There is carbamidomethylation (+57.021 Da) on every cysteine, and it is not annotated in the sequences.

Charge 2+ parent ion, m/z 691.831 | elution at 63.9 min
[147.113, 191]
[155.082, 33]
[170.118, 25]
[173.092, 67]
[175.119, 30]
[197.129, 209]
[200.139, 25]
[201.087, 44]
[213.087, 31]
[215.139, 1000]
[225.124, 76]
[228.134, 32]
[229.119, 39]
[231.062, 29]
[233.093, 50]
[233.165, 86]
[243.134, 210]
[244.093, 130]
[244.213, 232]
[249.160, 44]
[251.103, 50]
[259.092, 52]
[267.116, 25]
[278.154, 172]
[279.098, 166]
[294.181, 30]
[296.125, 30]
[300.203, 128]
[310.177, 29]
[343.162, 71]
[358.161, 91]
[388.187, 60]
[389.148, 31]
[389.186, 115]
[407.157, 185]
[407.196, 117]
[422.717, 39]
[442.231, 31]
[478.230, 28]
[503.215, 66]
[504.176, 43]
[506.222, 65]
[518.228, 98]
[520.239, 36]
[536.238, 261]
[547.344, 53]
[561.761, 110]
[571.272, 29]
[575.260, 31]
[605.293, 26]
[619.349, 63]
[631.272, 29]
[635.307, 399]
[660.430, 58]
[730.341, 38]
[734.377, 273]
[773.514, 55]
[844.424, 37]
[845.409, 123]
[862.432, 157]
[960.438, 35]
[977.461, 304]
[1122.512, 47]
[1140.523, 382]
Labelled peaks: 147.113 -> y1 | 278.154 -> y2 | 407.196 -> y3 | 536.238 -> y4 | 635.307 -> y5 | 734.377 -> y6 | 862.432 -> y7 | 977.461 -> y8 | 1140.523 -> y9 | 243.134 -> b2 | 389.186 -> y3-H2O | 518.228 -> y4-H2O | 844.424 -> y7-H2O | 845.409 -> y7-NH3 | 422.717 -> y7-H2O++ | 960.438 -> y8-NH3 | 1122.512 -> y9-H2O | 561.761 -> y9-H2O++ | 225.124 -> b2-H2O | 388.187 -> b3-H2O | 503.215 -> b4-H2O | 631.272 -> b5-H2O | 730.341 -> b6-H2O | 215.139 -> a2 | 200.139 -> int(QV-CO) | 228.134 -> int(QV) | 229.119 -> int(VE) | 244.093 -> int(DQ) | 251.103 -> int(YD-CO) | 259.092 -> int(EE) | 279.098 -> int(YD) | 343.162 -> int(DQV) | 358.161 -> int(VEE) | 407.157 -> int(YDQ) | 442.231 -> int(DQVV) | 506.222 -> int(YDQV) | 520.239 -> int(IYDQ)
Suggested sequence: EIYDQVVEEMK (99%)
PTMs: none | Calculated monoisotopic mass: 1381.6435 Da | Intensity explained: 78% | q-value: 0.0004 | Neutral mass: 1381.647 Da
Further peaks fit a co-eluting peptide: AEM[+15.9949]ARPDSQDGQLISSLIK (3+, m/z 692.36): 201.087 -> b2 | 547.344 -> y5 | 575.260 -> b5 | 660.430 -> y6 | 773.514 -> y7

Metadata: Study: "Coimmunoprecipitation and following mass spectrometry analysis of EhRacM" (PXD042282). In terms of species, the sample is from Entamoeba histolytica HM-1:IMSS. Sample details: strain: HM-1:IMSS; material: trophozoites; genotype: empty vector (pEhEx-HA mock); treatment: DSP crosslinking; medium: BIS medium; extract: anti-HA co-immunoprecipitation eluate. The enzyme used for digestion was trypsin. Note that the instrument was Orbitrap Fusion Lumos.